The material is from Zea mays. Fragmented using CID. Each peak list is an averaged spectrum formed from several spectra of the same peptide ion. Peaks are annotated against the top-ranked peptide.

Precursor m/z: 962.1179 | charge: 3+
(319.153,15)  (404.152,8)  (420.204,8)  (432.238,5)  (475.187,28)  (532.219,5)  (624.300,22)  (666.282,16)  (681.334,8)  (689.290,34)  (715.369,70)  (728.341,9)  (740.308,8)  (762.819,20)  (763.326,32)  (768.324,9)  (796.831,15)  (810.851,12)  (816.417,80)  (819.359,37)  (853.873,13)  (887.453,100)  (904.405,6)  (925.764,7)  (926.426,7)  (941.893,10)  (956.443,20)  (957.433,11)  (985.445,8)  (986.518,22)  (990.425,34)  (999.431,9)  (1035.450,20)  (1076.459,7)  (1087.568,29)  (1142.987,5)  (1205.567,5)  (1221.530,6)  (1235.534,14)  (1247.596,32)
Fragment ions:
| m/z | ion |
|---|---|
| 319.15 | y3 |
| 432.24 | y4 |
| 715.37 | y6 |
| 816.42 | y7 |
| 887.45 | y8 |
| 986.52 | y9 |
| 1087.57 | y10 |
| 1247.60 | y11 |
| 624.30 | y11 2+ |
| 1205.57 | y22 2+ |
| 404.15 | b4 |
| 475.19 | b5 |
| 532.22 | b6 |
| 956.44 | precursor-NH3 3+ |
Assignment: SMANAGPNTNGSQFFIC[Carbamidomethyl]TVATPWLDGK (prob. 90%)
Modifications: carbamidomethylation on C17; Chemical formula: C126H190N34O40S2; Theoretical neutral mass: 2883.3320 Da; Intensity explained: 55%; Protein: Peptidyl-prolyl cis-trans isomerase (CYP, P21569); Location: 106-132; Species: Zea mays; Order not fixed by the main ion series: S1-N4, P7-I16, P22-W23, D25-K27